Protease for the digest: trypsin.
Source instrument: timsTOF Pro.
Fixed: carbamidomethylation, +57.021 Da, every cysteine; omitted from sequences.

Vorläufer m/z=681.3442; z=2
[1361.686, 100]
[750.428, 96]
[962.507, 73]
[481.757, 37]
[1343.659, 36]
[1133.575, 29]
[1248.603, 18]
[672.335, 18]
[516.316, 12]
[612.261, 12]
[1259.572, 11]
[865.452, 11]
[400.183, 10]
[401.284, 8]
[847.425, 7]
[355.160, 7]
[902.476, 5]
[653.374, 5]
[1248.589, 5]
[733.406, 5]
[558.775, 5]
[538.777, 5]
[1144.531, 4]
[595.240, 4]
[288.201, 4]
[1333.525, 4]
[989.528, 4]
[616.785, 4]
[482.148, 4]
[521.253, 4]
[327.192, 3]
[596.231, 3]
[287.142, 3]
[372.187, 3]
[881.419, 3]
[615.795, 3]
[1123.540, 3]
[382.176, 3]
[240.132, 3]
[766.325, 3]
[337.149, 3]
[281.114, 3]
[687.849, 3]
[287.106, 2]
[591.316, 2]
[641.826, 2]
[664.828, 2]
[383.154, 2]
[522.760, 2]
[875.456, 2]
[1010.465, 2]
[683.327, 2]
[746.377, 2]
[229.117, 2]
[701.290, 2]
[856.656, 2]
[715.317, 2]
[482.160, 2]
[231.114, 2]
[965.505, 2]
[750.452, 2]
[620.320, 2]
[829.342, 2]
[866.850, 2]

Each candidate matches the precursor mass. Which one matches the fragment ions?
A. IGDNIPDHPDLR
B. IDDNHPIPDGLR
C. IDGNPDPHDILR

Result: C, IDGNPDPHDILR. How many b and y ions does each candidate match? 6 for A, 5 for B and 14 for C.

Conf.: almost certain, 99%
Fragment matches:
* 288.201 = y2
* 401.284 = y3
* 516.316 = y4
* 653.374 = y5
* 750.428 = y6
* 865.452 = y7
* 962.507 = y8
* 481.757 = y8^2
* 538.777 = y9^2
* 1133.575 = y10
* 1248.603 = y11
* 229.117 = b2
* 400.183 = b4
* 612.261 = b6
* 733.406 = y6-NH3
* 558.775 = y10-NH3^2
* 615.795 = y11-H2O^2
* 382.176 = b4-H2O
* 383.154 = b4-NH3
* 595.240 = b6-NH3
* 829.342 = b8-NH3
* 372.187 = a4
* 672.335 = precursor-H2O^2
* 1361.686 = precursor